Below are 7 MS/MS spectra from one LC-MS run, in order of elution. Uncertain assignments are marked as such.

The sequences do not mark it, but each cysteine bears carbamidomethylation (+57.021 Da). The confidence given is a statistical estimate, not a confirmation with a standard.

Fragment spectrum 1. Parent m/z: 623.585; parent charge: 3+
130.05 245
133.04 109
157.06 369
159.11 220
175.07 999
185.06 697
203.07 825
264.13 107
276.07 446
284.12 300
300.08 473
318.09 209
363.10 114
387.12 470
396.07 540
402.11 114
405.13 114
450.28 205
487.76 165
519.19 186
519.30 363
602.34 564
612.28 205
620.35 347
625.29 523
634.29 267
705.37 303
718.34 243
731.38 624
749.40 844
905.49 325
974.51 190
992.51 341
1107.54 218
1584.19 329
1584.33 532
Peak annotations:
- 133.04: C(cam) immonium
- 175.07: a2
- 185.06: b2-H2O
- 203.07: b2
- 276.07: CD internal
- 300.08: b3-H2O
- 318.09: b3
- 363.10: CDS internal
- 387.12: b4-H2O
- 405.13: b4
- 450.28: y3
- 519.30: y4-H3PO4
- 620.35: y5-H3PO4
- 634.29: y11-H3PO4^2+
- 718.34: y5
- 749.40: y6-H3PO4
- 905.49: y8-H3PO4
- 992.51: y9-H3PO4
- 1107.54: y10-H3PO4
Potential peptides:
#1 DSDSVCDSGVETS(ph)FRK [very strong, 98%]
Backbone bonds with an ion: 5 of 15
Protein match: Nuclear factor NF-kappa-B p105 subunit (NFKB1, P19838)

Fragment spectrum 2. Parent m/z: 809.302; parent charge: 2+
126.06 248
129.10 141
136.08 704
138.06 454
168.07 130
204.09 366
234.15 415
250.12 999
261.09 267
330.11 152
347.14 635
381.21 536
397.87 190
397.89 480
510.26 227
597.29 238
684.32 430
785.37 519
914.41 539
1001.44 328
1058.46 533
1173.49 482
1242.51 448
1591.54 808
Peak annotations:
- 129.10: y1-H2O
- 136.08: Y immonium
- 234.15: y2
- 250.12: a2
- 261.09: b2-NH3
- 347.14: b3-H3PO4
- 381.21: y3
- 510.26: y4
- 597.29: y5
- 684.32: y6
- 785.37: y7
- 914.41: y8
- 1001.44: y9
- 1058.46: y10
- 1173.49: y11
- 1242.51: y12-H3PO4
Potential peptides:
#1 NYS(ph)DGSETSSEFSK [very strong, 99%]
Backbone bonds with an ion: 10 of 13
Protein match: Oxysterol-binding protein-related protein 3 (OSBPL3, Q9H4L5)

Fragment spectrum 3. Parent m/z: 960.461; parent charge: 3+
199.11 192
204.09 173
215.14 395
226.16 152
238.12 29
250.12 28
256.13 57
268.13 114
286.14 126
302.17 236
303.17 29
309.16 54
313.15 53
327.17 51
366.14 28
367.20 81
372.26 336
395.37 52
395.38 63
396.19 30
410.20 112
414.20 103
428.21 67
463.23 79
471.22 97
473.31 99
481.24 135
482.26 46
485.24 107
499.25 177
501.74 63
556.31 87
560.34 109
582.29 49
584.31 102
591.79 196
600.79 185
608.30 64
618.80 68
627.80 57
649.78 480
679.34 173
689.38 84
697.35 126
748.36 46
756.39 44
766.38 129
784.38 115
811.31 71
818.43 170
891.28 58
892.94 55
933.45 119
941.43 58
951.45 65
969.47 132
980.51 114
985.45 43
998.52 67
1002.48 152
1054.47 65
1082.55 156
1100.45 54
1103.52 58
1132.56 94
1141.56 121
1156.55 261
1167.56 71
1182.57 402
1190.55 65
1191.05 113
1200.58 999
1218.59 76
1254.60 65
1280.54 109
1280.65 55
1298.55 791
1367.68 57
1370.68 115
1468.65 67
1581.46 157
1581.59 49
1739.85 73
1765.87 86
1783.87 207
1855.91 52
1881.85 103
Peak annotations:
- 199.11: PT internal
- 215.14: b2
- 226.16: PK internal
- 238.12: PAS-H2O internal
- 256.13: PAS internal
- 268.13: SPT-H2O internal
- 286.14: SPT internal
- 302.17: b3
- 327.17: PASA internal
- 367.20: PTPA internal
- 372.26: y3
- 414.20: PTSQ internal
- 428.21: PASAT internal
- 471.22: PTSQG internal
- 473.31: y4
- 482.26: b5-H2O
- 499.25: PASATA internal
- 501.74: y9-H3PO4^2+
- 560.34: y5
- 584.31: PTSQGI internal
- 600.79: y11-H3PO4^2+
- 649.78: y11^2+
- 689.38: y6
- 818.43: y7
- 933.45: y8
- 941.43: y17^2+
- 980.51: b11-H2O
- 998.52: b11
- 1002.48: y9-H3PO4
- 1054.47: y20-NH3^2+
- 1100.45: y9
- 1103.52: y10-H3PO4
- 1141.56: y23-H3PO4^2+
- 1190.55: y23^2+
- 1191.05: y23^2+ isotope
- 1200.58: y11-H3PO4
- 1280.54: y11-H2O
- 1298.55: y11
- 1370.68: y13-H3PO4
- 1468.65: y13
- 1783.87: y17-H3PO4
- 1881.85: y17
Potential peptides:
#1 TLSPTPASATAPTSQGIPTS(ph)DEESTPKK [very strong, 99%]
Backbone bonds with an ion: 13 of 27
Protein match: Inner centromere protein (INCENP, Q9NQS7)

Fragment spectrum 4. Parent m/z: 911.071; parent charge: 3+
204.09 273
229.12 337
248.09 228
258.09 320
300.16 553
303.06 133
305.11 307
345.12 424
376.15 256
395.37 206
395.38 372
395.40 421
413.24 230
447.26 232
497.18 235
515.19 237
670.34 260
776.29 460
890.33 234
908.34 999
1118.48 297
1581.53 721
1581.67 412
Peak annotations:
- 229.12: b2
- 248.09: y2
- 258.09: PC internal
- 300.16: b3
- 305.11: y3
- 345.12: PCS internal
- 376.15: y4
- 413.24: b4
- 670.34: b6
- 890.33: y9-H2O
- 908.34: y9
- 1118.48: y11
Potential peptides:
#1 VEALQEGPGGCGATAQSPLPCSSTAGDN [strong, 90%]
Backbone bonds with an ion: 9 of 27
Protein match: Isoform 2 of Jerky protein homolog (JRK, O75564-2)

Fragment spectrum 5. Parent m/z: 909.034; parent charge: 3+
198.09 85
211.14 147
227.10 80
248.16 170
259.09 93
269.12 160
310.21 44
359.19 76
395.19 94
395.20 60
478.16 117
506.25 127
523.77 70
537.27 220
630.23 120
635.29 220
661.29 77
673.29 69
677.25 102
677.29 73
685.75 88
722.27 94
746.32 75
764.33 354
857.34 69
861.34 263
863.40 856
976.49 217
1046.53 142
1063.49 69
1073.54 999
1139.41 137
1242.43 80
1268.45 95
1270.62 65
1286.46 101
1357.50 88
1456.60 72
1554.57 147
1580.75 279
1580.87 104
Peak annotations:
- 211.14: PI internal
- 227.10: PE internal
- 248.16: y2
- 259.09: EE internal
- 310.21: PIV internal
- 359.19: y3-H2O
- 506.25: y4
- 537.27: y9^2+
- 635.29: y5
- 677.29: b6
- 746.32: y6-H2O
- 764.33: y6
- 861.34: b8-H3PO4
- 863.40: y7
- 976.49: y8
- 1073.54: y9
- 1139.41: b10-H2O
- 1268.45: b11-H2O
- 1270.62: y11-H3PO4
- 1286.46: b11
- 1357.50: b12
- 1554.57: b14-H3PO4
Potential peptides:
#1 (ac)-AAPEEHDS(ph)PTEAS(ph)QPIVEEEETK [strong, 85%]
#2 (ac)-AAPEEHDS(ph)PT(ph)EASQPIVEEEETK [very weak, 10%]
Positional isomers that this scan does not fully resolve.
Backbone bonds with an ion: 10 of 22
Protein match: Probable ATP-dependent RNA helicase DDX47 (DDX47, Q9H0S4)

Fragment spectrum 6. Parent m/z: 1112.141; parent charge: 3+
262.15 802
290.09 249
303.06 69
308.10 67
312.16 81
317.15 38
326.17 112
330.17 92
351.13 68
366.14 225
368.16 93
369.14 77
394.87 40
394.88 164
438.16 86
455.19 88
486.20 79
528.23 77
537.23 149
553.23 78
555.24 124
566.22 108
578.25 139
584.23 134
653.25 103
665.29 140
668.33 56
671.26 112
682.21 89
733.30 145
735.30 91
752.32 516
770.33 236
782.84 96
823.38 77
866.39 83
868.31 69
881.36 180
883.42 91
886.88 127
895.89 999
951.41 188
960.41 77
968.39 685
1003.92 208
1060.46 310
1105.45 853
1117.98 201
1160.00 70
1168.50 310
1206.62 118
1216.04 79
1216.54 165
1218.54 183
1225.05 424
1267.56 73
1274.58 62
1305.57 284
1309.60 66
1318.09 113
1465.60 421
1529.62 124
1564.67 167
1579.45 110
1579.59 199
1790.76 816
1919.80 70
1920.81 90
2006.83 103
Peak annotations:
- 262.15: y2
- 312.16: LTD-H2O internal
- 317.15: b3
- 326.17: PEV internal
- 330.17: LTD internal
- 486.20: PEVC internal
- 553.23: y11^2+
- 578.25: y6
- 665.29: y7
- 682.21: b6-H2O
- 733.30: y14^2+
- 735.30: y8-NH3
- 752.32: y8
- 782.84: y15^2+
- 868.31: b8-H2O
- 881.36: y9
- 886.88: y17-H2O^2+
- 895.89: y17^2+
- 951.41: y18-H2O^2+
- 960.41: y18^2+
- 968.39: y10
- 1003.92: y19^2+
- 1060.46: y20^2+
- 1105.45: y11
- 1117.98: y21^2+
- 1160.00: y22-NH3^2+
- 1168.50: y22^2+
- 1216.04: y23-H2O^2+
- 1216.54: y23-NH3^2+
- 1218.54: y12
- 1225.05: y23^2+
- 1274.58: y24^2+
- 1305.57: y13
- 1318.09: y25^2+
- 1465.60: y14
- 1564.67: y15
- 1790.76: y17
- 1919.80: y18
- 1920.81: y18 isotope
- 2006.83: y19
Potential peptides:
#1 NTTS(ph)SESVLTDLSEPEVCSIHSESSGGSDSR [moderate, 65%]
#2 NTTSS(ph)ESVLTDLSEPEVCSIHSESSGGSDSR [very weak, 15%]
#3 NT(ph)TSSESVLTDLSEPEVCSIHSESSGGSDSR [very weak, 10%]
#4 NTT(ph)SSESVLTDLSEPEVCSIHSESSGGSDSR [very weak, 5%]
Positional isomers that this scan does not fully resolve.
Protein match: StAR-related lipid transfer protein 13 (STARD13, Q9Y3M8)

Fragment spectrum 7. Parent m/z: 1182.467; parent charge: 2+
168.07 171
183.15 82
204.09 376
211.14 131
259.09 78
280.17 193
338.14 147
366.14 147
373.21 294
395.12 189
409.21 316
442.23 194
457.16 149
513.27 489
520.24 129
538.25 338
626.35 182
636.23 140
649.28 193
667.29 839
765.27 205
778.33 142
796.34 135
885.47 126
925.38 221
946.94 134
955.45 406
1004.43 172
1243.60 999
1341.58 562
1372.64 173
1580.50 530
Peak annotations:
- 183.15: PL-CO internal
- 211.14: PL internal
- 259.09: b2
- 338.14: b3-H2O
- 373.21: y3
- 442.23: y4-H3PO4
- 513.27: y5-H3PO4
- 538.25: b5-H3PO4
- 626.35: y6-H3PO4
- 636.23: b5
- 667.29: b6-H3PO4
- 765.27: b6
- 796.34: b7-H3PO4
- 885.47: y9-H3PO4
- 925.38: b8-H3PO4
- 1004.43: y18-H3PO4^2+
- 1243.60: y12-H3PO4
- 1341.58: y12
- 1372.64: y13-H3PO4
Potential peptides:
#1 EEPLS(ph)EEEPCTSTAIAS(ph)PEK [very strong, 99%]
Backbone bonds with an ion: 5 of 19
Protein match: Nucleolar protein 58 (NOP58, Q9Y2X3)

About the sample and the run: This sample is of Homo sapiens origin. Digestion was done with trypsin. Mass spectrometer: Q Exactive HF. Fragmentation method: HCD.